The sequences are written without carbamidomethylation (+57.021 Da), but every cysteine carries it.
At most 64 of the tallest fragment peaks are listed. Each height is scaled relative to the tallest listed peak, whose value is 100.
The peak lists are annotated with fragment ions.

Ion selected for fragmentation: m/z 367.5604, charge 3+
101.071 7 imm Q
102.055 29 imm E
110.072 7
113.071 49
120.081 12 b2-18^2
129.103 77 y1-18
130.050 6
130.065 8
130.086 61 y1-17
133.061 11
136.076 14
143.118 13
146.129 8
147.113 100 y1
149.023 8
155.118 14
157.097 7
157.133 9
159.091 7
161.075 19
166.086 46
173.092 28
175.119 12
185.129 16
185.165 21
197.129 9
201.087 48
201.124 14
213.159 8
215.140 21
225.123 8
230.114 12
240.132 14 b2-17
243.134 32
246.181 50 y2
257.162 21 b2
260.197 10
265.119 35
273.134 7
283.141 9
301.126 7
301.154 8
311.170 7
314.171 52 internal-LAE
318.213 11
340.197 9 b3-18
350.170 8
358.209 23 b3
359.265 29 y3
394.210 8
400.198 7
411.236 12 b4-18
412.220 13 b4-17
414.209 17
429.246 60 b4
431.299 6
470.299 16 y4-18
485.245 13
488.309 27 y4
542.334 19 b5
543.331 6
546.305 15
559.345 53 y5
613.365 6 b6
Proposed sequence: KQTALAELVK
ID confidence: 0.99
Lower-ranked matches: none
Elemental formula: C49H89N13O15
Monoisotopic mass: 1099.6601 Da
Matched intensity: 52%
Backbone bonds with an ion: 8 of 9
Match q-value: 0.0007
Neutral mass: 1099.659 Da
Residues the ladder does not order: K1-Q2

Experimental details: Digestion enzyme: trypsin. Tandem mass spectra were obtained on Q Exactive HF by means of HCD fragmentation.